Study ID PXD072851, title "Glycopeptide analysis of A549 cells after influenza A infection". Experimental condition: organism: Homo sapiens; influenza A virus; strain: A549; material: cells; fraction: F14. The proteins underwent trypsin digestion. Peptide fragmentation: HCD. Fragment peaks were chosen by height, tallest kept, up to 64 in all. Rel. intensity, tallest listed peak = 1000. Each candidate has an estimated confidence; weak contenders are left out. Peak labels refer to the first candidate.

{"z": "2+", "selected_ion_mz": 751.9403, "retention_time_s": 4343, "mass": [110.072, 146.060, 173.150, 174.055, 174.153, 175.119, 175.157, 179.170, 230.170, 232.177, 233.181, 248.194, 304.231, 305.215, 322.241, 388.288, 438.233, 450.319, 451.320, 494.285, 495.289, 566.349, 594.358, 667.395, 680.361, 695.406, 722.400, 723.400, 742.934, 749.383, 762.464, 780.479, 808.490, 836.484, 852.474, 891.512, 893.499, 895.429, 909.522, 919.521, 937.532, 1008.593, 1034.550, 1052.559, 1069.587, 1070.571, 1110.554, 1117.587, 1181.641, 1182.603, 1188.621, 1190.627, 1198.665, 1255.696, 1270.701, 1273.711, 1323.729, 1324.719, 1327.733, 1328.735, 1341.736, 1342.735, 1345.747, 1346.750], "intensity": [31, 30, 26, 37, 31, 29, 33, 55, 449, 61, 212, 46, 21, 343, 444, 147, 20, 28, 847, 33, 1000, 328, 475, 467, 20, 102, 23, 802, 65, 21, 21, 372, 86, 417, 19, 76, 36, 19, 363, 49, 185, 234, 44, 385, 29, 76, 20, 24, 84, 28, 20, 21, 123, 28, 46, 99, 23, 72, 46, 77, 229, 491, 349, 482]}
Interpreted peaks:
- y1, 451.32
- y2, 566.35
- y3, 667.40
- y4, 780.48
- y5, 909.52
- y6, 1008.59
- b1, 495.29
- b2, 594.36
- b3, 723.40
- b4, 836.48
- b5, 937.53
- b6, 1052.56
- y4-H2O, 762.46
- y5-H2O, 891.51
- b5-H2O, 919.52
- b6-H2O, 1034.55
- a3, 695.41
- a4, 808.49
- precursor-H2O^2, 742.93
- whole tag, 305.22
Suggested sequence: [+304.2071]-W[+3.9949]VELTDK[+304.2071] (high, 90%)
Modified residues: a TMTpro tag on the N-terminus, oxidation to kynurenine on W1 and a TMTpro tag on K7 | Chemical formula: C56[13C]14H113N11[15N]4O20 | Intensity explained: 61% | From protein: Microtubule-actin cross-linking factor 1, isoforms 1/2/3/4/5 (MACF1, Q9UPN3) | Protein positions: 4669-4675 | Observed mass: 1501.866 Da | Residues the ladder does not order: none